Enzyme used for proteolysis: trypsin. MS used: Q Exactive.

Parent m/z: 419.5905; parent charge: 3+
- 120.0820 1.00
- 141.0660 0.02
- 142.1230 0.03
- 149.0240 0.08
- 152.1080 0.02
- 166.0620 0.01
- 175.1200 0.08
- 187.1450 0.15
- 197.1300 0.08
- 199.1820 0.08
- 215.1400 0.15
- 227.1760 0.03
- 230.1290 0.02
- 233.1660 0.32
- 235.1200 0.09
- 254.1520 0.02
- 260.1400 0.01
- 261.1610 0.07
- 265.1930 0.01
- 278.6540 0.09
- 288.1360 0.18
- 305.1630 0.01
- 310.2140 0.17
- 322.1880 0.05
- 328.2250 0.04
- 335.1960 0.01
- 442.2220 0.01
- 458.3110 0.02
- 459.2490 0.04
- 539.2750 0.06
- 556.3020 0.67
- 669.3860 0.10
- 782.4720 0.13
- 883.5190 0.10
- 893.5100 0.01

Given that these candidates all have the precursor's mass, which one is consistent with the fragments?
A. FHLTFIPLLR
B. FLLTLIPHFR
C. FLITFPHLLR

The answer is FLLTLIPHFR, option B. Matched b and y ions stand at 1 for A, 11 for B and 4 for C.

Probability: 99%
Peak labels: immonium F = 120.0820 | y4+ = 556.3020 | a2+ = 233.1660 | internal LLT-H2O = 310.2140 | internal LT = 215.1400 | internal LT-CO = 187.1450 | y6+ = 782.4720 | y5+ = 669.3860 | y7+ = 883.5190 | y4++ = 278.6540 | internal PH = 235.1200 | internal LT-H2O = 197.1300 | internal LL-CO = 199.1820 | y1+ = 175.1200 | b2+ = 261.1610 | y4-NH3+ = 539.2750 | y2+ = 322.1880 | y3+ = 459.2490 | internal LLT = 328.2250 | internal LL = 227.1760 | y3++ = 230.1290 | y3-NH3+ = 442.2220 | y2-NH3+ = 305.1630 | y5++ = 335.1960